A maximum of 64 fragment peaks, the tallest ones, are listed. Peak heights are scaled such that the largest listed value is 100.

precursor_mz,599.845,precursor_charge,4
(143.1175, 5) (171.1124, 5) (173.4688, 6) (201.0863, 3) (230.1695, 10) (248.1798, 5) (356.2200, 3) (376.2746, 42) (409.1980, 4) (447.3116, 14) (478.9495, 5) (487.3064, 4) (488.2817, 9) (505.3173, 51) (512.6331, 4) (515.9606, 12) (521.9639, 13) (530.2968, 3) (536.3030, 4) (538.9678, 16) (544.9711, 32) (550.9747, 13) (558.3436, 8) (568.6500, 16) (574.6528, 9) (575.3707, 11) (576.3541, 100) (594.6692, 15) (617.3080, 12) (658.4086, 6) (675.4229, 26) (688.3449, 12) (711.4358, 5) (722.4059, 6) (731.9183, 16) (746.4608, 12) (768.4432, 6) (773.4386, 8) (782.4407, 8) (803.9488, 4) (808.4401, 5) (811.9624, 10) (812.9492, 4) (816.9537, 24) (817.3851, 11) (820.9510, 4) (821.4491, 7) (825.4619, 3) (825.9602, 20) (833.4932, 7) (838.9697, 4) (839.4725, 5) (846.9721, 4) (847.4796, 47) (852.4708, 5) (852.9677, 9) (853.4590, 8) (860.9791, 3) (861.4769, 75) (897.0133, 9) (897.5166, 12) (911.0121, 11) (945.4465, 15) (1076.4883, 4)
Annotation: 143.12 int AV-CO; 171.11 int AV; 201.09 int AE; 230.17 cleaved tag; 356.22 b4++; 376.27 y1; 487.31 y2-H2O; 488.28 b11+++; 505.32 y2; 521.96 b12+++; 550.97 b13+++; 558.34 y3-H2O; 574.65 b14+++; 576.35 y3; 675.42 y4; 711.44 b4; 731.92 b11++; 746.46 y5; 773.44 b12-H2O++; 782.44 b12++; 816.95 b13-H2O++; 825.96 b13++; 833.49 y6; 852.47 b14-H2O++; 852.97 b14-NH3++; 861.48 b14++; 911.01 b15++
Sequence: (tmt)-RIPDRPPATTQTSAVAEK(tmt), 0.90
Monoisotopic mass: 2395.3589 Da
Explained intensity: 59%
Taxon: Chaetomium thermophilum
Measured neutral mass: 2395.351 Da
Order taken from the database: R1-D4, R5-Q11

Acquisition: This sample is of Thermochaetoides thermophila origin. Proteolytic enzyme: trypsin. Data were collected with HCD fragmentation on Q Exactive Plus.